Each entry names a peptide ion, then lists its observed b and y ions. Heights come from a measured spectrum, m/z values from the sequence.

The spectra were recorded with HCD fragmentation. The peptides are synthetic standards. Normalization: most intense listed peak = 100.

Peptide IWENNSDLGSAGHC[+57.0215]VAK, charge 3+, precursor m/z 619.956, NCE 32
147.113 / 39 (y1)
159.113 / 90 (y3^2+)
218.150 / 100 (y2)
300.171 / 41 (b2)
317.218 / 72 (y3)
443.714 / 28 (y9^2+)
477.249 / 25 (y4)
500.256 / 24 (y10^2+)
614.308 / 32 (y5)
658.307 / 15 (y13^2+)
671.329 / 31 (y6)
715.328 / 34 (y14^2+)
742.366 / 26 (y7)
779.849 / 39 (y15^2+)
829.398 / 24 (y8)
872.889 / 21 (y16^2+)
886.420 / 79 (y9)
999.504 / 47 (y10)
1114.531 / 18 (y11)

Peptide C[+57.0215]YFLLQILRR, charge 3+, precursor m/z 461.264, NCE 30
175.119 / 7 (y1)
324.101 / 5 (b2)
343.227 / 3 (y5^2+)
399.769 / 15 (y6^2+)
456.311 / 35 (y7^2+)
471.170 / 1 (b3)
529.845 / 100 (y8^2+)
557.388 / 1 (y4)
611.377 / 30 (y9^2+)

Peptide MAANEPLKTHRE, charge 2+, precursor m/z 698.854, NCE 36
203.085 / 32 (b2)
274.122 / 18 (b3)
304.162 / 7 (y2)
388.165 / 9 (b4)
392.227 / 3 (y6^2+)
440.754 / 18 (y7^2+)
441.220 / 9 (y3)
517.208 / 7 (b5)
542.268 / 31 (y4)
562.296 / 4 (y9^2+)
597.815 / 11 (y10^2+)
625.327 / 3 (b11^2+)
633.333 / 5 (y11^2+)
670.363 / 17 (y5)
783.447 / 11 (y6)
880.500 / 100 (y7)
1009.543 / 15 (y8)
1123.585 / 13 (y9)
1194.623 / 11 (y10)
1265.660 / 5 (y11)

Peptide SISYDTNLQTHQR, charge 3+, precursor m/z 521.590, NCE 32
175.119 / 41 (y1)
201.123 / 54 (b2)
220.622 / 1 (y3^2+)
271.146 / 1 (y4^2+)
288.155 / 8 (b3)
303.178 / 29 (y2)
335.175 / 1 (y5^2+)
391.717 / 3 (y6^2+)
440.236 / 38 (y3)
448.738 / 9 (y7^2+)
499.262 / 41 (y8^2+)
541.284 / 56 (y4)
556.776 / 44 (y9^2+)
630.796 / 2 (b11^2+)
638.307 / 21 (y10^2+)
667.293 / 2 (b6)
669.343 / 63 (y5)
681.823 / 100 (y11^2+)
782.427 / 30 (y6)
896.470 / 26 (y7)
997.517 / 18 (y8)
1112.544 / 29 (y9)
1123.527 / 1 (b10)